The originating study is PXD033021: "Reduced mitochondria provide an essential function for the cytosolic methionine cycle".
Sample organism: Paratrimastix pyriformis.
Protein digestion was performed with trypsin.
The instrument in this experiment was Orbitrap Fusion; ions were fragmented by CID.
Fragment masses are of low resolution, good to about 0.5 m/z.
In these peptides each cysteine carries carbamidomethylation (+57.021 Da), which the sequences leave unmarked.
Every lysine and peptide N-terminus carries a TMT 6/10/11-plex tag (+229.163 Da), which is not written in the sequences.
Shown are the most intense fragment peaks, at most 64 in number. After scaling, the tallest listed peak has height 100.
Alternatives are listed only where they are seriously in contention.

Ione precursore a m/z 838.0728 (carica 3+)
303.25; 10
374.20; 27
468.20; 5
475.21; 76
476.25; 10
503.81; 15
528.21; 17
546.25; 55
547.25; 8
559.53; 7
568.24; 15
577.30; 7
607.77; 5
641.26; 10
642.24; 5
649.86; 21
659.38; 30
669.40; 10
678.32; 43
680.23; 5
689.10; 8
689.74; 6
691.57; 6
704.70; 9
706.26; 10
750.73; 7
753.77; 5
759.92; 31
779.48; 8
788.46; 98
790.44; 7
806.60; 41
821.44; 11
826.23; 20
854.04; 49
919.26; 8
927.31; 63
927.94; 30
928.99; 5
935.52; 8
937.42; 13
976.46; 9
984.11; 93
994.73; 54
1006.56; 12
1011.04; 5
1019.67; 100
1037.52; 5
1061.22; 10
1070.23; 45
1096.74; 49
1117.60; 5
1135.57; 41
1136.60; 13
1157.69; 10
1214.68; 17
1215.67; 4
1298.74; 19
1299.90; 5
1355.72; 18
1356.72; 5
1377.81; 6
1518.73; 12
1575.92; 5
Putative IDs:
1. SLFEDNAEYGYGMFLATAQR | 0.99
PTMs: only the fixed ones
Precursor error: +0.9 ppm
Backbone bonds with an ion: 16 of 19
Measured neutral mass: 2511.197 Da
Termini: one end was not made by the enzyme
Order not fixed by the main ion series: S1-F3, Q19-R20
Interpreted peaks:
m/z 1019.67: b(16)^2
m/z 788.46: b(12)^2
m/z 984.11: b(15)^2
m/z 475.21: y(4)
m/z 927.31: b(14)^2
m/z 546.25: y(5)
m/z 994.73: y(9)
m/z 854.04: b(13)^2
m/z 1096.74: b(18)-H2O^2
m/z 1070.23: b(17)^2
m/z 678.32: b(10)^2
m/z 1135.57: b(8)
m/z 806.60: y(7)
m/z 759.92: b(11)^2
m/z 659.38: y(6)
m/z 374.20: y(3)
m/z 649.86: b(9)^2
m/z 1298.74: b(9)
m/z 1355.72: b(10)
m/z 1214.68: y(11)
m/z 528.21: y(5)-H2O
m/z 503.81: b(7)^2
m/z 1136.60: b(8) M+1
m/z 937.42: y(8)
m/z 1006.56: b(7)
m/z 1518.73: b(11)
m/z 821.44: b(5)
m/z 303.25: y(2)
m/z 669.40: b(10)-H2O^2
m/z 476.25: y(4) M+1
m/z 1157.69: y(10)
m/z 706.26: b(4)
m/z 1061.22: b(17)-H2O^2
m/z 976.46: y(9)-H2O
m/z 779.48: b(12)-H2O^2
m/z 935.52: b(6)
m/z 547.25: y(5) M+1
m/z 577.30: b(3)
m/z 559.53: b(3)-H2O
m/z 1377.81: y(12)
m/z 689.74: y(12)^2
m/z 607.77: y(11)^2
m/z 1117.60: b(8)-H2O
m/z 1356.72: b(10) M+1
m/z 1575.92: b(12)
m/z 1299.90: b(9) M+1
m/z 753.77: y(13)^2
m/z 1215.67: y(11) M+1